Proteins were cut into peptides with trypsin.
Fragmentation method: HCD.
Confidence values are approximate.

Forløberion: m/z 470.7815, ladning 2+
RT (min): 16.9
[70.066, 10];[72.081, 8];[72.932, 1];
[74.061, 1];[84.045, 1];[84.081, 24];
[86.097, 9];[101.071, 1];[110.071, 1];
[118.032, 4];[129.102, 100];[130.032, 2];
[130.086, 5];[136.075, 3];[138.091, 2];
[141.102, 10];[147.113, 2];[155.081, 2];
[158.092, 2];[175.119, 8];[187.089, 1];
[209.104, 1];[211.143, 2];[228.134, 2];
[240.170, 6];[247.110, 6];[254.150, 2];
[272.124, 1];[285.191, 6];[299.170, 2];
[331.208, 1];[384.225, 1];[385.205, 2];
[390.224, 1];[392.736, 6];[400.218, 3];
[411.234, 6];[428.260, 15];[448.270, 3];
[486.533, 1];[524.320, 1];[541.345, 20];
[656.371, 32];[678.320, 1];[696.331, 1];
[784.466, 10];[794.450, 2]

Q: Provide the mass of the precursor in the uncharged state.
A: 939.548 Da, calculated as (m/z − 1.00728) × 2.

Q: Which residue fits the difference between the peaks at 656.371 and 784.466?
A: Spacing 128.095 -> lysine (K), residue mass 128.095.

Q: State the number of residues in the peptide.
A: Residue count: 8.

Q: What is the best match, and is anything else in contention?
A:
#1 (cam)-VKDLPGVR	90%

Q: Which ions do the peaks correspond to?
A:
70.066  imm(P)
72.081  imm(V)
84.081  imm(K-17)
86.097  imm(L/I)
129.102  a1
155.081  internal PG
158.092  y1-17
175.119  y1
211.143  internal LP
254.150  internal PGV
285.191  b2
331.208  y3
384.225  y7-17^2+
392.736  y7^2+
400.218  b3
411.234  y4-17
428.260  y4
524.320  y5-17
541.345  y5
656.371  y6
784.466  y7